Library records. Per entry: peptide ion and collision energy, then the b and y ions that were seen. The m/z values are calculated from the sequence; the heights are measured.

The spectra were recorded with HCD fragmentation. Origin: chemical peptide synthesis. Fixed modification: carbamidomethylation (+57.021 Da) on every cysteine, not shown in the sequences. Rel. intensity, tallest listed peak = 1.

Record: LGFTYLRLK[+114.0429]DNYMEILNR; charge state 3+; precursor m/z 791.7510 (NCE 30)
171.1128 → 0.170 "b(2)"
175.1190 → 0.090 "y(1)"
289.1619 → 0.070 "y(2)"
318.1812 → 0.100 "b(3)"
402.2459 → 0.130 "y(3)"
419.2289 → 0.070 "b(4)"
515.3300 → 0.240 "y(4)"
582.2922 → 0.040 "b(5)"
644.3726 → 0.460 "y(5)"
705.3457 → 0.040 "y(10)²⁺"
775.4131 → 0.510 "y(6)"
799.9199 → 0.080 "b(12)²⁺"
839.9383 → 0.280 "y(12)²⁺"
851.4774 → 0.100 "b(7)"
865.4402 → 0.040 "b(13)²⁺"
896.4803 → 0.420 "y(13)²⁺"
938.4764 → 0.200 "y(7)"
964.5615 → 0.030 "b(8)"
978.0120 → 0.810 "y(14)²⁺"
1028.5359 → 1.000 "y(15)²⁺"
1052.5193 → 0.220 "y(8)"
1102.0701 → 0.270 "y(16)²⁺"
1130.5808 → 0.750 "y(17)²⁺"
1167.5463 → 0.160 "y(9)"

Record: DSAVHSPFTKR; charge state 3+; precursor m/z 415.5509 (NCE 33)
175.1190 → 0.350 "y(1)"
202.6344 → 0.020 "y(3)²⁺"
203.0663 → 0.170 "b(2)"
274.1034 → 0.050 "b(3)"
276.1686 → 0.010 "y(4)²⁺"
303.2139 → 0.100 "y(2)"
324.6950 → 0.110 "y(5)²⁺"
368.2110 → 0.130 "y(6)²⁺"
404.2616 → 0.320 "y(3)"
436.7405 → 0.420 "y(7)²⁺"
486.2747 → 0.080 "y(8)²⁺"
510.2307 → 0.020 "b(5)"
521.7933 → 0.120 "y(9)²⁺"
551.3300 → 0.200 "y(4)"
565.3093 → 0.080 "y(10)²⁺"
597.2627 → 0.030 "b(6)"
648.3828 → 1.000 "y(5)"
735.4148 → 0.760 "y(6)"
872.4737 → 0.150 "y(7)"

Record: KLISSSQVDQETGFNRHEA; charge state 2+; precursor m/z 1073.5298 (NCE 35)
242.1863 → 0.368 "b(2)"
355.2704 → 0.658 "b(3)"
356.1565 → 0.395 "y(3)"
442.3024 → 0.289 "b(4)"
512.2576 → 0.289 "y(4)"
529.3344 → 0.210 "b(5)"
616.3665 → 0.158 "b(6)"
626.3005 → 0.289 "y(5)"
744.4250 → 0.210 "b(7)"
773.3689 → 0.184 "y(6)"
809.3662 → 0.132 "y(14)²⁺"
830.3904 → 0.631 "y(7)"
843.4935 → 0.158 "b(8)"
896.3983 → 0.105 "y(16)²⁺"
931.4380 → 0.868 "y(8)"
952.9403 → 0.237 "y(17)²⁺"
958.5204 → 0.263 "b(9)"
1009.4823 → 0.158 "y(18)²⁺"
1060.4806 → 0.395 "y(9)"
1188.5392 → 1.000 "y(10)"
1303.5662 → 0.658 "y(11)"
1402.6345 → 0.342 "y(12)"

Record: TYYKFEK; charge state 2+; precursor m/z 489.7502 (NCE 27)
147.1128 → 0.150 "y(1)"
265.1183 → 0.410 "b(2)"
276.1554 → 0.040 "y(2)"
357.6947 → 0.070 "y(5)²⁺"
423.2238 → 0.180 "y(3)"
428.1816 → 0.030 "b(3)"
439.2263 → 0.320 "y(6)²⁺"
551.3188 → 0.160 "y(4)"
556.2766 → 0.010 "b(4)"
703.3450 → 0.020 "b(5)"
714.3821 → 1.000 "y(5)"
832.3876 → 0.060 "b(6)"
877.4454 → 0.090 "y(6)"

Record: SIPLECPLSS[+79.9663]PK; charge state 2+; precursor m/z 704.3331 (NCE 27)
201.1234 → 0.030 "b(2)"
244.1656 → 0.020 "y(2)"
604.2751 → 1.000 "y(10)²⁺"
708.3328 → 0.050 "y(6)"
868.3634 → 0.050 "y(7)"
997.4060 → 0.080 "y(8)"
1110.4901 → 0.030 "y(9)"
1207.5428 → 0.100 "y(10)"

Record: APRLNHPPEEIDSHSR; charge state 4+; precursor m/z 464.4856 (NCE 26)
175.1190 → 0.020 "y(1)"
200.1086 → 0.100 "y(3)²⁺"
243.6246 → 0.560 "y(4)²⁺"
262.1510 → 0.110 "y(2)"
301.1381 → 0.030 "y(5)²⁺"
345.1957 → 0.170 "b(6)²⁺"
357.1685 → 0.030 "y(9)³⁺"
357.6801 → 0.030 "y(6)²⁺"
381.1965 → 0.010 "b(10)³⁺"
389.5194 → 1.000 "y(10)³⁺"
393.7221 → 0.030 "b(7)²⁺"
399.2099 → 0.070 "y(3)"
435.2057 → 0.020 "y(11)³⁺"
486.2419 → 0.090 "y(4)"
506.7698 → 0.060 "b(9)²⁺"
535.2491 → 0.280 "y(9)²⁺"
552.3253 → 0.070 "b(5)"
571.2911 → 0.240 "b(10)²⁺"
583.7755 → 0.320 "y(10)²⁺"
601.2689 → 0.090 "y(5)"
627.8331 → 0.050 "b(11)²⁺"
685.3466 → 0.420 "b(12)²⁺"
689.3842 → 0.540 "b(6)"
714.3529 → 0.020 "y(6)"
728.8626 → 0.040 "b(13)²⁺"
843.3955 → 0.030 "y(7)"
972.4381 → 0.020 "y(8)"
1069.4908 → 0.010 "y(9)"

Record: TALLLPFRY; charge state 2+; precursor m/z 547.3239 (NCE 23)
173.0921 → 0.200 "b(2)"
182.0812 → 0.020 "y(1)"
286.1761 → 0.370 "b(3)"
348.1974 → 0.030 "y(5)²⁺"
399.2602 → 0.360 "b(4)"
456.7869 → 0.020 "b(8)²⁺"
461.2815 → 0.130 "y(7)²⁺"
485.2507 → 0.010 "y(3)"
512.3442 → 0.240 "b(5)"
582.3035 → 1.000 "y(4)"
695.3875 → 0.540 "y(5)"
808.4716 → 0.340 "y(6)"
921.5557 → 0.170 "y(7)"

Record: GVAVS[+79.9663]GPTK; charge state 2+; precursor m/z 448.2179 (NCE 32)
147.1128 → 0.160 "y(1)"
157.0972 → 1.000 "b(2)"
228.1343 → 0.330 "b(3)"
248.1605 → 0.030 "y(2)"
327.2027 → 0.060 "b(4)"
334.6544 → 0.060 "y(6)²⁺"
345.2133 → 0.190 "y(3)"
370.1729 → 0.070 "y(7)²⁺"
402.2347 → 0.470 "y(4)"
569.2331 → 0.380 "y(5)"
739.3386 → 0.380 "y(7)"
749.3229 → 0.020 "b(8)"

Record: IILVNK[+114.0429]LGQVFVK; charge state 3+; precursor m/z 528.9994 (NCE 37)
147.1128 → 0.270 "y(1)"
227.1754 → 0.640 "b(2)"
246.1812 → 0.220 "y(2)"
340.2595 → 0.080 "b(3)"
393.2496 → 0.390 "y(3)"
492.3181 → 0.180 "y(4)"
516.8137 → 0.080 "y(8)²⁺"
573.8351 → 0.080 "y(9)²⁺"
620.3766 → 0.070 "y(5)"
623.3693 → 0.070 "y(10)²⁺"
677.3981 → 1.000 "y(6)"
679.9114 → 0.080 "y(11)²⁺"
790.4822 → 0.660 "y(7)"
1032.6200 → 0.170 "y(8)"
1146.6630 → 0.260 "y(9)"
1245.7313 → 0.050 "y(10)"